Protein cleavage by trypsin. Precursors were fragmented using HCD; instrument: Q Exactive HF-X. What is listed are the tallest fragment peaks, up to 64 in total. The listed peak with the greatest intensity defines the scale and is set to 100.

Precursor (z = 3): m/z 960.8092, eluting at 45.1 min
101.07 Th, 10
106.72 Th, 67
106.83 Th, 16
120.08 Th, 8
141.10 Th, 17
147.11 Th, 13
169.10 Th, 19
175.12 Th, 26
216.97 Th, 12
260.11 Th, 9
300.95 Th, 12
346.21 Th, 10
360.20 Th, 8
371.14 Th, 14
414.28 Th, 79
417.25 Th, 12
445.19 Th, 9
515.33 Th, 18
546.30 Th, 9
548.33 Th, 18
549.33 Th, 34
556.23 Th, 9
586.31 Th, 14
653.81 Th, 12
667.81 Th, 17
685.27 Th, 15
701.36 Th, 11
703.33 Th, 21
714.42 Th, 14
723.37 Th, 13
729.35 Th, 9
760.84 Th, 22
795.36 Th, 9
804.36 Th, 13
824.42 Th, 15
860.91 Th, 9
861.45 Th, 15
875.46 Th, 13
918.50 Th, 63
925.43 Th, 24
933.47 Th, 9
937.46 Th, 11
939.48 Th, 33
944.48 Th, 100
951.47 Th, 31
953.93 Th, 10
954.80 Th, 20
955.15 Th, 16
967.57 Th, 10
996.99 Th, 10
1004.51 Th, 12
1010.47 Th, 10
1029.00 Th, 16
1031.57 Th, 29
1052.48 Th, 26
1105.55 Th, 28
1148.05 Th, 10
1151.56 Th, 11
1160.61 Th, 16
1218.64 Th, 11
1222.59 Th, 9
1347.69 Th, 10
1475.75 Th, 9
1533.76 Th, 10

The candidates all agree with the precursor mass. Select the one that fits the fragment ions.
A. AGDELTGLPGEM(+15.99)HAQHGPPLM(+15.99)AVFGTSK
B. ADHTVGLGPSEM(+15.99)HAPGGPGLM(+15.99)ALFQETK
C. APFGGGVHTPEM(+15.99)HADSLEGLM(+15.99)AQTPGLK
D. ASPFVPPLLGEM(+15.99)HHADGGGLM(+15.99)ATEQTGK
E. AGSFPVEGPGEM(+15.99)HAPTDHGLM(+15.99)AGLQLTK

APFGGGVHTPEM(+15.99)HADSLEGLM(+15.99)AQTPGLK, listed as C.

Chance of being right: 99%
Annotated peaks:
414.28 → y4
1031.57 → y10
925.43 → b18^2
760.84 → b15^2
703.33 → b14^2
954.80 → prec-H2O^3
169.10 → b2
515.33 → y5
141.10 → a2
667.81 → b13^2
1160.61 → y11
1029.00 → y19^2
861.45 → y8
824.42 → b9
714.42 → y7
586.31 → b7
147.11 → y1
723.37 → b8
804.36 → b16^2
1148.05 → y21^2
101.07 → immonium Q
953.93 → b19^2
1010.47 → b20^2
967.57 → y10-CH4SO
860.91 → b17^2
1475.75 → y14
795.36 → b16-H2O^2
120.08 → immonium F